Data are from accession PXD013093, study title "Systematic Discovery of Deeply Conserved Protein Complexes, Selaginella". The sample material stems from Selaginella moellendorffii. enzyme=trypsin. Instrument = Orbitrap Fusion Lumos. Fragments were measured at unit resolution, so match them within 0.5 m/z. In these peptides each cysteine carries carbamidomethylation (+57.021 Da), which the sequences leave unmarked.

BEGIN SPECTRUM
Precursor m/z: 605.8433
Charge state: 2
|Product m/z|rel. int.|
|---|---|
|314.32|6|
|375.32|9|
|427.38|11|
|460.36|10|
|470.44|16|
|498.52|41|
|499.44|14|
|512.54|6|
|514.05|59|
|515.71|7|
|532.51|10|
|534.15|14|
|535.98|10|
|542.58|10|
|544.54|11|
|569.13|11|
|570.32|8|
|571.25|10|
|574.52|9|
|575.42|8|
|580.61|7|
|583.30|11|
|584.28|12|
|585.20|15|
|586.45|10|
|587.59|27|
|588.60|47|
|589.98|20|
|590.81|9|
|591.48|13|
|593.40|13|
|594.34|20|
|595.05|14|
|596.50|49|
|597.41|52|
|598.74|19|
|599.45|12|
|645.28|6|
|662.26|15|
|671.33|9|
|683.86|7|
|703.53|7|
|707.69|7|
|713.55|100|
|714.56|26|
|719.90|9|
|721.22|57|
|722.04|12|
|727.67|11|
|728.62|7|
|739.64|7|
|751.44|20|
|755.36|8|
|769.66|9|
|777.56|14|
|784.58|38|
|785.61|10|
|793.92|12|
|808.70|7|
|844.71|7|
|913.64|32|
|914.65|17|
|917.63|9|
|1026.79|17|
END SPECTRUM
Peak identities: {"460.36": "y4", "713.55": "y7", "784.58": "y8", "913.64": "y9", "1026.79": "y10", "514.05": "y10++", "427.38": "b4", "498.52": "b5", "751.44": "b8", "808.70": "b9", "599.45": "y6-NH3", "470.44": "a5", "596.50": "p-H2O++", "499.44": "b5 isotope", "714.56": "y7 isotope", "785.61": "y8 isotope", "914.65": "y9 isotope"}
Putative peptide: AILEAPGVGVER
Match confidence: secure
Monoisotopic mass: 1209.6717 Da
Precursor error: +0.3 ppm
Explained intensity: 43%
Cleavages seen: 6 of 11
Termini: one end was not made by the enzyme
Stretches of unproven order: A1-I2, P6-V8, V10-R12